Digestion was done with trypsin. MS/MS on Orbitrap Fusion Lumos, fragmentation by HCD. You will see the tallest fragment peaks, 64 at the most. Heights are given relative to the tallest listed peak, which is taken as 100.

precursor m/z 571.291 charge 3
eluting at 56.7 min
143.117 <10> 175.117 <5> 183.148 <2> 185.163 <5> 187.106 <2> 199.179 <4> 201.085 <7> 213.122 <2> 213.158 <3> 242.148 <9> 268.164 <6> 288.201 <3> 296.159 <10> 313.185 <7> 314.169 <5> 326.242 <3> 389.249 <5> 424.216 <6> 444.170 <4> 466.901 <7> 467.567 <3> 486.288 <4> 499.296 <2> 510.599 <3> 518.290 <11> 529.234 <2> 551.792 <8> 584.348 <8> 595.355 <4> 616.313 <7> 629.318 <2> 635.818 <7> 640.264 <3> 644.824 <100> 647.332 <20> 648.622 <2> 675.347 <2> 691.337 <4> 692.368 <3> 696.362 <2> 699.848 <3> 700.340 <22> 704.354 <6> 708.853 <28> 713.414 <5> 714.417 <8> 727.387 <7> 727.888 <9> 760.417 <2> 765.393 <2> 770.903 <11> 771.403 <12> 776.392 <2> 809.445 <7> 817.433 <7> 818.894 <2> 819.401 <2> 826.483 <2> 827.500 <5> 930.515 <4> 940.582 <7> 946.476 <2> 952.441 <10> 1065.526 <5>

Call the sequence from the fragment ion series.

Taking the precursor at m/z 571.291 with its charge of 3+, we get a neutral mass of 1710.851 Da.

y ions, from the C-terminus, starting at water plus a proton (19.018):
y1 175.117: +156.099 = R
y2 288.201: +113.084 = L/I
y3 389.249: +101.048 = T
y4 518.290: +129.041 = E
y5 647.332: +129.042 = E
y6 760.417: +113.085 = L/I
y7 817.433: +57.016 = G
y8 946.476: +129.043 = E
Final y -> MH+: 765.38 = residues not identified by this step

With a proton (1.007) as the starting point, the b ladder from the N-terminus reads:
b 296.159: +295.152 = residues not identified by this step
b 424.216: +128.057 = Q
b 952.441: +528.225 = residues not identified by this step
b 1065.526: +113.085 = L/I

Given the precursor mass, the b ion at 424.216 and the y ion at 946.476 break bonds that are 342.17 apart: tentatively R + W, order unknown

Reading, N- to C-terminus: <295.152>Q<342.17>EGLEETLR (unresolved stretches are given as masses). L is written for L/I.

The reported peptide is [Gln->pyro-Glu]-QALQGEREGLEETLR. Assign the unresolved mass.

[Gln->pyro-Glu]-QAL accounts for the 295.152 gap (calc. 295.153).
GER accounts for the 342.17 gap (calc. 342.165).
Whole peptide: calculated 1710.854 Da, measured 1710.851.

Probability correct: 0.99
Marked peaks: 175.12 = y(1); 242.15 = internal LQ; 268.16 = a(3); 288.20 = y(2); 296.16 = b(3); 313.19 = internal ALQ; 389.25 = y(3); 424.22 = b(4); 510.60 = y(13)³⁺; 518.29 = y(4); 551.79 = y(9)²⁺; 616.31 = y(10)²⁺; 629.32 = y(5)-H2O; 635.82 = y(11)-H2O²⁺; 644.82 = y(11)²⁺; 647.33 = y(5); 699.85 = y(12)-H2O²⁺; 700.34 = y(12)-NH3²⁺; 708.85 = y(12)²⁺; 760.42 = y(6); 765.39 = y(13)²⁺; 817.43 = y(7); 946.48 = y(8); 952.44 = b(9); 1065.53 = b(10)